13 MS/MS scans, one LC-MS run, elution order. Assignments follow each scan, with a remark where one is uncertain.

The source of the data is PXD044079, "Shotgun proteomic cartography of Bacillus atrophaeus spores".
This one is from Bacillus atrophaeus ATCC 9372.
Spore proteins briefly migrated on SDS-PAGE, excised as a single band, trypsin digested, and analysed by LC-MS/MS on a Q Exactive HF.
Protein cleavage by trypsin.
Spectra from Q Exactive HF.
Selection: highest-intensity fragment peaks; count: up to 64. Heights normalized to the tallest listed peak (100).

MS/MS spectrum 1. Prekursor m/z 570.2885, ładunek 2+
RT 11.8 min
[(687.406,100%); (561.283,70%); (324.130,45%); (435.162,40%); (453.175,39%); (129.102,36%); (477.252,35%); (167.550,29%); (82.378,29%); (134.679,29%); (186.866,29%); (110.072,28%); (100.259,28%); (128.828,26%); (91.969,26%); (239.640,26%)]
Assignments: 110.072 immonium H, 129.102 y1-H2O, 324.130 b3, 435.162 b4-H2O, 453.175 b4, 477.252 y8++, 561.283 precursor-H2O++, 687.406 y6
Rank 1: EGHEPSDKLK - highly likely
Elemental formula: C48H78N14O18; Bond coverage: 3 of 9; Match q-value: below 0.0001; Species: Bacillus atrophaeus; Precursor neutral mass: 1138.562 Da; Stretches of unproven order: E1-G2, P5-K10

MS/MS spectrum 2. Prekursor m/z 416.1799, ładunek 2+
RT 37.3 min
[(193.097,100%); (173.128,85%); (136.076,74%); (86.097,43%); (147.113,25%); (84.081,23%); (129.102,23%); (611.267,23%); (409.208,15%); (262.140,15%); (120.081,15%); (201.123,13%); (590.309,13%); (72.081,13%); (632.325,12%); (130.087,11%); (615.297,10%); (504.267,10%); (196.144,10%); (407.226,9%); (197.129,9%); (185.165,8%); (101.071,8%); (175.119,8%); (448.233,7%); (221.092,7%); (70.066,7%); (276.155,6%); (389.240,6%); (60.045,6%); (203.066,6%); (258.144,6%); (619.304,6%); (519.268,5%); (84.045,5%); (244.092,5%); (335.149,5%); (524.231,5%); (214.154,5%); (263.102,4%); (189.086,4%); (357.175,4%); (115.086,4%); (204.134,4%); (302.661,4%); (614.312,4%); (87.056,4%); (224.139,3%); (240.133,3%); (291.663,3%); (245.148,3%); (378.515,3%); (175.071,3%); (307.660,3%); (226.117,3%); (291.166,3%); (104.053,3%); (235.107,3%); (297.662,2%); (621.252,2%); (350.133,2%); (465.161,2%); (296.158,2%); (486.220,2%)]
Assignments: 60.045 immonium S, 84.081 immonium K-NH3, 120.081 immonium F, 129.102 y1-H2O, 130.087 y1-NH3, 136.076 immonium Y, 147.113 y1, 193.097 a2, 221.092 b2, 262.140 y2, 350.133 internal SDF, 409.208 y3, 465.161 internal SDFD, 524.231 y4, 611.267 y5
Rank 1: GYSDFDK - almost certain
Elemental formula: C37H50N8O14; Bond coverage: 5 of 6; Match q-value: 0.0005; Species: Bacillus atrophaeus; Precursor neutral mass: 830.345 Da; Stretches of unproven order: G1-Y2

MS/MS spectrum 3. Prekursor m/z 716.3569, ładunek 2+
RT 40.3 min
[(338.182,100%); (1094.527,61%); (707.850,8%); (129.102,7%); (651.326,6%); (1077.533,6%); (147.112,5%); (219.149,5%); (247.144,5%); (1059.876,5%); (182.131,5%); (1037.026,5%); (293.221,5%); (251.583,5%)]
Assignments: 219.149 a2, 247.144 b2, 338.182 y2, 707.850 precursor-NH3++, 1094.527 b9
Rank 1: VFFGERDKDYR - about even
Precursor neutral mass: 1430.699 Da

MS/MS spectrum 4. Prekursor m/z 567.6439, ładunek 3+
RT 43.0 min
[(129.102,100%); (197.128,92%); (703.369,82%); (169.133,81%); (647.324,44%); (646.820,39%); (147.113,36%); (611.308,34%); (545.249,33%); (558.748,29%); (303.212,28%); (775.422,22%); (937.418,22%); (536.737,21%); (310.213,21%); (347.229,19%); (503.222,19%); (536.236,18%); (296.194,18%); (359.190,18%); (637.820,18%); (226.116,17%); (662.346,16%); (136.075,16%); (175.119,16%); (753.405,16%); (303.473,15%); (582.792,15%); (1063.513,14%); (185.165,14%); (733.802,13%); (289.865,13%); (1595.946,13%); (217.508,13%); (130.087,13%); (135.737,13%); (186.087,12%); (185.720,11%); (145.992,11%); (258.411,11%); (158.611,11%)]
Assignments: 129.102 y1-H2O, 130.087 y1-NH3, 147.113 y1, 169.133 a2, 197.128 b2, 296.194 b3, 310.213 internal PVI, 347.229 y3, 582.792 y11++, 611.308 y12++, 637.820 y13-H2O++, 646.820 y13++, 647.324 y13++ 13C, 703.369 y14++
Rank 1: VPVIAGTGSNNTKDSIK - highly likely
Elemental formula: C72H125N21O26; Bond coverage: 7 of 16; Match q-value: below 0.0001; Species: Bacillus atrophaeus; Precursor neutral mass: 1699.910 Da; Stretches of unproven order: V1-P2, T7-D14, S15-I16

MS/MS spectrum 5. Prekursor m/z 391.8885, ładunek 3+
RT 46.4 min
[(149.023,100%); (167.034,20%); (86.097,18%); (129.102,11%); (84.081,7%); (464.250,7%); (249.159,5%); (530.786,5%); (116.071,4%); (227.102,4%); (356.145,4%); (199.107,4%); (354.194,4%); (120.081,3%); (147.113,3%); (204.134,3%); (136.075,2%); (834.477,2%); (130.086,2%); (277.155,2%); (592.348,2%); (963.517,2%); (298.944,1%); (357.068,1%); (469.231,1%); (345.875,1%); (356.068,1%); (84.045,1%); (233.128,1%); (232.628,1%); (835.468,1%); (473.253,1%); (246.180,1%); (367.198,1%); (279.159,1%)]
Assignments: 84.045 immonium E-H2O, 84.081 immonium K-NH3, 86.097 immonium L/I, 129.102 y1-H2O, 130.086 y1-NH3, 136.075 immonium Y, 147.113 y1, 204.134 y2, 232.628 y4++, 354.194 y9+++, 356.145 internal PEE, 367.198 y3, 464.250 y4, 469.231 b4, 473.253 y8-H2O++, 530.786 y9++, 592.348 y5, 834.477 y7, 963.517 y8
Rank 1: LPEEIKPYGK - almost certain
Elemental formula: C55H88N12O16; Bond coverage: 9 of 9; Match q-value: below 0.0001; Species: Bacillus atrophaeus; Precursor neutral mass: 1172.644 Da; Stretches of unproven order: none

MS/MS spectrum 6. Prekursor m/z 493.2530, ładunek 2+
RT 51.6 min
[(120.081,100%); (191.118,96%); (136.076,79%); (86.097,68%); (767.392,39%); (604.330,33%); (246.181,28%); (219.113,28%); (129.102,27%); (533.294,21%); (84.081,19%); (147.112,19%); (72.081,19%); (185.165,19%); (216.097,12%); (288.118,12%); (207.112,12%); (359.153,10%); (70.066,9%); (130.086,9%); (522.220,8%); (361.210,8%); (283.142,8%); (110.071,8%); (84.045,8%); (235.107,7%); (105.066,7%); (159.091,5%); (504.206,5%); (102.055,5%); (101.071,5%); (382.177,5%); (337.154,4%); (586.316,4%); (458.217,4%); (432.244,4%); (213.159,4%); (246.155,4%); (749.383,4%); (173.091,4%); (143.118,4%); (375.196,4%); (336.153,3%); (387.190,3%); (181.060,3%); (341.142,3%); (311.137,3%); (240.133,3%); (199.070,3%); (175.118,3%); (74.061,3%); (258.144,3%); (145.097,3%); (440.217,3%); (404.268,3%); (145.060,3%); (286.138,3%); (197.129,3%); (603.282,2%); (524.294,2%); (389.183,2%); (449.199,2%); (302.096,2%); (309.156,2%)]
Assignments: 72.081 immonium V, 74.061 immonium T, 84.081 immonium K-NH3, 120.081 immonium F, 129.102 y1-H2O, 130.086 y1-NH3, 136.076 immonium Y, 145.097 internal AT-CO, 147.112 y1, 173.091 internal AT, 191.118 a2, 207.112 internal YA-CO, 219.113 b2, 235.107 internal YA, 246.181 y2, 258.144 y5-H2O++, 283.142 internal FY-CO, 286.138 internal ADV, 288.118 internal TAD, 311.137 internal FY, 336.153 internal YAT, 359.153 internal ATAD, 361.210 y3, 375.196 y7-H2O++, 382.177 b3, 387.190 internal TADV, 432.244 y4, 533.294 y5, 586.316 y6-H2O, 604.330 y6, 749.383 y7-H2O, 767.392 y7
Rank 1: AFYATADVK - almost certain
Elemental formula: C46H68N10O14; Bond coverage: 7 of 8; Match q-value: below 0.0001; Species: Bacillus atrophaeus; Precursor neutral mass: 984.491 Da; Stretches of unproven order: A1-F2

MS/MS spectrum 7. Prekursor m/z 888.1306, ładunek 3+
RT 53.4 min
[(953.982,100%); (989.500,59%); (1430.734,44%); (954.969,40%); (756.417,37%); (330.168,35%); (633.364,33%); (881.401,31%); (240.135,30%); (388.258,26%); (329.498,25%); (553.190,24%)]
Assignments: 330.168 b3, 388.258 y3, 633.364 y6, 756.417 b7, 953.982 y18++, 989.500 y19++
Rank 1: ITDVQKAPNGQNVHEGLVESGTLQK - about even
Precursor neutral mass: 2661.370 Da

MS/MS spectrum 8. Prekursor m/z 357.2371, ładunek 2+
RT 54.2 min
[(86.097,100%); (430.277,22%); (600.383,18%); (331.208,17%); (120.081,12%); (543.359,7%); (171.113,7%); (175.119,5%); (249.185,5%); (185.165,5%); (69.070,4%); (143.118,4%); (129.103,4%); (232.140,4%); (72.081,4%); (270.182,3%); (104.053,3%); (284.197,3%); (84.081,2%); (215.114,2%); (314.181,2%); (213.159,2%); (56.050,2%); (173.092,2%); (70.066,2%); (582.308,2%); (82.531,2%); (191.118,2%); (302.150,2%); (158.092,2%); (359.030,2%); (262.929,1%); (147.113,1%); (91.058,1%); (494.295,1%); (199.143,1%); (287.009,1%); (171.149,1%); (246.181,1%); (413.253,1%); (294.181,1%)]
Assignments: 72.081 immonium V, 86.097 immonium L/I, 143.118 a2, 158.092 y1-NH3, 171.113 b2, 171.149 internal VV-CO, 175.119 y1, 185.165 internal IV-CO, 199.143 internal VV, 213.159 internal IV, 215.114 y2-NH3, 232.140 y2, 270.182 internal GIV, 284.197 b3, 314.181 y3-NH3, 331.208 y3, 413.253 y4-NH3, 430.277 y4, 543.359 y5, 600.383 y6
Rank 1: IGIVVGR - almost certain
Elemental formula: C32H60N10O8; Bond coverage: 6 of 6; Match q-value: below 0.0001; Species: Bacillus atrophaeus; Precursor neutral mass: 712.460 Da; Stretches of unproven order: none

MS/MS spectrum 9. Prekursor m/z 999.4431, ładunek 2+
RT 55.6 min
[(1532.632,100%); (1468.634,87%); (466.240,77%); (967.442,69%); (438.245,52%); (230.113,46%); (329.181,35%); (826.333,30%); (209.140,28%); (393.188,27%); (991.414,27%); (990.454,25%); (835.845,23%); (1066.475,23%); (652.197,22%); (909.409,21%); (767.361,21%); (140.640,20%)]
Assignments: 230.113 b2, 329.181 b3, 438.245 a4, 466.240 b4, 967.442 precursor-CH4SO++, 990.454 precursor-H2O++, 1532.632 y11
Rank 1: TQVHPWEREQYM(+15.99)SQY - about even
Precursor neutral mass: 1996.872 Da

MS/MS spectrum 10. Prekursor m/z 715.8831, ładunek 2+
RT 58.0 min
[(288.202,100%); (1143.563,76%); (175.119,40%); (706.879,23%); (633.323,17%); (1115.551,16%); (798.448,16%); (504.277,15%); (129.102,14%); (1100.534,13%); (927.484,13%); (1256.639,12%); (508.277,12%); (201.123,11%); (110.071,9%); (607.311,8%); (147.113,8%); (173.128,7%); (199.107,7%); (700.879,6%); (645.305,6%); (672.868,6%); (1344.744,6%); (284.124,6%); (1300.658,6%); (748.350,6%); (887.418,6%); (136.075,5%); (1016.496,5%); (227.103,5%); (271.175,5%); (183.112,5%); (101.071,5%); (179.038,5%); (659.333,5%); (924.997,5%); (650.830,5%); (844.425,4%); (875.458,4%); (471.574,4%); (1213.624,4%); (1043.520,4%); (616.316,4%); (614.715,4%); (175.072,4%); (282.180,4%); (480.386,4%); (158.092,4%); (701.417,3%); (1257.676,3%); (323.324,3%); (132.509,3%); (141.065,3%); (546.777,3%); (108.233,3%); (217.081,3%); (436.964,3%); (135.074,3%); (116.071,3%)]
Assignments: 158.092 y1-NH3, 173.128 a2, 175.119 y1, 183.112 b2-H2O, 201.123 b2, 217.081 internal ES, 271.175 y2-NH3, 288.202 y2, 504.277 y4, 607.311 y11-NH3++, 633.323 y5, 650.830 y12-NH3++, 659.333 y12++, 706.879 precursor-H2O++, 748.350 y6, 798.448 b8, 887.418 y7-NH3, 927.484 b9, 1043.520 y9-NH3, 1100.534 y10-NH3, 1143.563 b11, 1213.624 y11-NH3, 1256.639 b12, 1300.658 y12-NH3
Rank 1: ISLGGVRDESEIR - almost certain
Elemental formula: C59H103N19O22; Bond coverage: 7 of 12; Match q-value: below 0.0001; Species: Bacillus atrophaeus; Precursor neutral mass: 1429.752 Da; Stretches of unproven order: L3-R7, S10-E11

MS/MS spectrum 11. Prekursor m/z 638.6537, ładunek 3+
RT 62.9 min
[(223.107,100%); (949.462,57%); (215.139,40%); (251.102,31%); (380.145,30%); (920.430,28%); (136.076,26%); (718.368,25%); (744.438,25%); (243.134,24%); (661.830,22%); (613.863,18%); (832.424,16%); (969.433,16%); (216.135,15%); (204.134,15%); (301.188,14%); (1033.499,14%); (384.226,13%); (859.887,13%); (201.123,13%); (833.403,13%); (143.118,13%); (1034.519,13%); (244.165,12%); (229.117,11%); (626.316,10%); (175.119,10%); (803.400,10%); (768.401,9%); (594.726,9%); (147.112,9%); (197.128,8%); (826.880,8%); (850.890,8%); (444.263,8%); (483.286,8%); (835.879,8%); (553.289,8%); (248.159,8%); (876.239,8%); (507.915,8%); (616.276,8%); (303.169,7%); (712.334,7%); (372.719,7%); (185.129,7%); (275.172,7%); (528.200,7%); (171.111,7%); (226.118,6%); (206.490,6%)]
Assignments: 136.076 immonium Y, 143.118 internal VA-CO, 147.112 y1, 171.111 internal VA, 185.129 internal LA, 201.123 internal EV-CO, 204.134 y2, 216.135 internal SK, 223.107 a2, 229.117 internal EV, 251.102 b2, 275.172 y3, 380.145 b3, 626.316 y12++, 661.830 y13++, 718.368 y14++, 832.424 y16++, 949.462 y9
Rank 1: SYEVLASSKPYGEEVAGK - almost certain
Elemental formula: C85H132N20O30; Bond coverage: 9 of 17; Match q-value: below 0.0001; Species: Bacillus atrophaeus; Precursor neutral mass: 1912.939 Da; Stretches of unproven order: S1-Y2, S7-K9, P10-V15

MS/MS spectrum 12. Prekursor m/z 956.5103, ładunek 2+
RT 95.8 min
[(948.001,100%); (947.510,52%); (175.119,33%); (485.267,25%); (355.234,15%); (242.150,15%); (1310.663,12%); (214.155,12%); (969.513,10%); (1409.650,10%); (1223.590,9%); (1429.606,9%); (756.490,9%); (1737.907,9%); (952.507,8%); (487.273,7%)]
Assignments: 175.119 y1, 214.155 a2, 242.150 b2, 355.234 b3, 947.510 precursor-H2O++, 948.001 precursor-NH3++, 952.507 y7-NH3, 1310.663 y11-NH3, 1737.907 b15
Rank 1: QLLMVSGVDRYYQIAR - highly likely
Elemental formula: C85H138N24O24S; Bond coverage: 3 of 15; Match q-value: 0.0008; Species: Bacillus atrophaeus; Precursor neutral mass: 1911.006 Da; Stretches of unproven order: Q1-L2, M4-A15

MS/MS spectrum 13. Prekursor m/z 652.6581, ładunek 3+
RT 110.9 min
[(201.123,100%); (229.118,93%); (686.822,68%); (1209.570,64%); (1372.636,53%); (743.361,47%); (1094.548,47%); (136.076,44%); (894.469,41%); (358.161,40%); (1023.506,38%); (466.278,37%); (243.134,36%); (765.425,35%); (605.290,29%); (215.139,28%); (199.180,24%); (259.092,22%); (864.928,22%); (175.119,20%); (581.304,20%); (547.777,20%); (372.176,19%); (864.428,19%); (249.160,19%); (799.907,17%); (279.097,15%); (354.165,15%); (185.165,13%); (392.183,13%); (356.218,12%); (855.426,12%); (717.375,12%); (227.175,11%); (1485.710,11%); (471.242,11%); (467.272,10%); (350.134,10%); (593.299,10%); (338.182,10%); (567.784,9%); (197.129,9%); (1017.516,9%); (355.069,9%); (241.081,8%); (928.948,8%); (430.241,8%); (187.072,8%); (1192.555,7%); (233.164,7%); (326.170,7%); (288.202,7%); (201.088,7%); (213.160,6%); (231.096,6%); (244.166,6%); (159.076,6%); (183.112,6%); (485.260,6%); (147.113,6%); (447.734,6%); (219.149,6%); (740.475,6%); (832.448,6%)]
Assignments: 136.076 immonium Y, 159.076 internal DA-CO, 175.119 y1, 187.072 internal DA, 199.180 internal LL-CO, 201.088 internal AE, 201.123 a2, 215.139 internal EL-CO, 227.175 internal LL, 229.118 b2, 231.096 internal EE-CO, 241.081 internal EE-H2O, 243.134 internal EL, 259.092 internal EE, 279.097 internal YD, 338.182 y2, 350.134 internal YDA, 354.165 internal EEL-H2O, 356.218 internal ELL, 358.161 b3, 372.176 internal EEL, 392.183 internal LYD, 447.734 y7++, 466.278 y3, 471.242 b4, 485.260 internal EELL, 547.777 y9++, 581.304 y4, 605.290 y10++, 686.822 y11++, 743.361 y12++, 765.425 y6, 799.907 y13++, 855.426 y14-H2O++, 864.428 y14++, 864.928 y14++ 13C, 894.469 y7, 928.948 y15++, 1023.506 y8, 1094.548 y9, 1192.555 y10-NH3, 1209.570 y10, 1372.636 y11, 1485.710 y12
Rank 1: VEELLYDAEELADKYR - almost certain
Elemental formula: C87H134N20O31; Bond coverage: 14 of 15; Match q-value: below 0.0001; Species: Bacillus atrophaeus; Precursor neutral mass: 1954.952 Da; Stretches of unproven order: L11-A12